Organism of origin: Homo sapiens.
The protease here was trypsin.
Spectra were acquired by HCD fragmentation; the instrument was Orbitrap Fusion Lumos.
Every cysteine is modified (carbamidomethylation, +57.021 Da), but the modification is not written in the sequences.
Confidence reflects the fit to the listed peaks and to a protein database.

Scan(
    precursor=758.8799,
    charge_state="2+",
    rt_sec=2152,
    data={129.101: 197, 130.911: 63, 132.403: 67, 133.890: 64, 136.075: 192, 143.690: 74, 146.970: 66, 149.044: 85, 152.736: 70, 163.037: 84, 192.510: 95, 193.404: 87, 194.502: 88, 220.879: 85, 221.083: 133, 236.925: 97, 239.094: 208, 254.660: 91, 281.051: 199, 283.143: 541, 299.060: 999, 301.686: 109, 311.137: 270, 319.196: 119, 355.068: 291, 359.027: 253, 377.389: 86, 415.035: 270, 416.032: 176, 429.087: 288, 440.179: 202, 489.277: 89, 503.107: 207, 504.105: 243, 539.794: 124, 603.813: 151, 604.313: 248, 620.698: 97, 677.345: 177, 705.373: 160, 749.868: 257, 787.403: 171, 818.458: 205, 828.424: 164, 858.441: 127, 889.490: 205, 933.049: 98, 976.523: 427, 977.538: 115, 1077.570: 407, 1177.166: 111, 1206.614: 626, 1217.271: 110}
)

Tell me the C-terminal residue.
Lysine (K)

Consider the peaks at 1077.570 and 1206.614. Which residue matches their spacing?
A difference of 129.044 is observed; it matches glutamate (E), residue mass 129.043.

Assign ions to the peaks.
129.101 y1-18
136.075 imm Y
283.143 a2
311.137 b2
319.196 y3
440.179 b3
603.813 y11^2
677.345 y12^2
705.373 y6
749.868 p-18^2
818.458 y7
889.490 y8
976.523 y9
1077.570 y10
1206.614 y11

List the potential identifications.
YFETSALKEEATK (confidence 99%)

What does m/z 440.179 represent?
The ion at m/z 440.179 is b3, corresponding to the first 3 residues (YFE), charge 1+.

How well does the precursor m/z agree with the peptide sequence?
Taking 758.8801 as the calculated m/z, the error equals -0.3 ppm.